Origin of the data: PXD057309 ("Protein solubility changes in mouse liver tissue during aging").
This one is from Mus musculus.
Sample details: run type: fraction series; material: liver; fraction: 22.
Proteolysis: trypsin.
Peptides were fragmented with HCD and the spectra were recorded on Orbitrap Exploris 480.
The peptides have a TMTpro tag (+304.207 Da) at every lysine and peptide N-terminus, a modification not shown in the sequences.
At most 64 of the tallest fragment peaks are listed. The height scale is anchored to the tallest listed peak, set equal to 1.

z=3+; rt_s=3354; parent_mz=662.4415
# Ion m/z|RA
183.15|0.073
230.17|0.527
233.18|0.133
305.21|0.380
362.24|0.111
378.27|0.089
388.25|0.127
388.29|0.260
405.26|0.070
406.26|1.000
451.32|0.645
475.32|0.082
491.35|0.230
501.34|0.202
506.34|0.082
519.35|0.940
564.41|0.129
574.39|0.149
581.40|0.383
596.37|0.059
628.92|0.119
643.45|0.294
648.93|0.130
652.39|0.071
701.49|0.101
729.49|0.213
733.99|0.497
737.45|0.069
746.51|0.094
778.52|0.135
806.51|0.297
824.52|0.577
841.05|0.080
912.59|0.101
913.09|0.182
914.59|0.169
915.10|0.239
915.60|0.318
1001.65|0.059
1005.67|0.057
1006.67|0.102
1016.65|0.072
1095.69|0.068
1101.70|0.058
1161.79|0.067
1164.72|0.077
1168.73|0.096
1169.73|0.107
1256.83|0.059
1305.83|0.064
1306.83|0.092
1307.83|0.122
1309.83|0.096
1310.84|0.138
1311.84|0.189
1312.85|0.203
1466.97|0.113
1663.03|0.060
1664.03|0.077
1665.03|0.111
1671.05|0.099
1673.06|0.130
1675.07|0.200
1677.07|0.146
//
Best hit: TIPIKYPLK, 99%
Elemental formula: C77[13C]21H164N14[15N]6O21; Precursor mass error: +6.0 ppm; From protein: Isoleucine--tRNA ligase, cytoplasmic (Iars1, Q8BU30); Taxon: Mus musculus; Measured neutral mass: 1984.303 Da
Explained peaks: 305.21: tag ion, 378.27: a1+, 406.26: b1+, 451.32: y1+, 491.35: a2+, 501.34: b2-H2O+, 519.35: b2+, 564.41: y2+, 581.40: b5++, 596.37: int KY, 628.92: y5++, 643.45: y3-H2O+, 701.49: a4+, 729.49: b4+, 733.99: y7++, 806.51: y4-H2O+, 824.52: y4+, 1016.65: int PIKYPL, 1161.79: b5+, 1256.83: y5+, 1307.83: b6-NH3+, 1466.97: y7+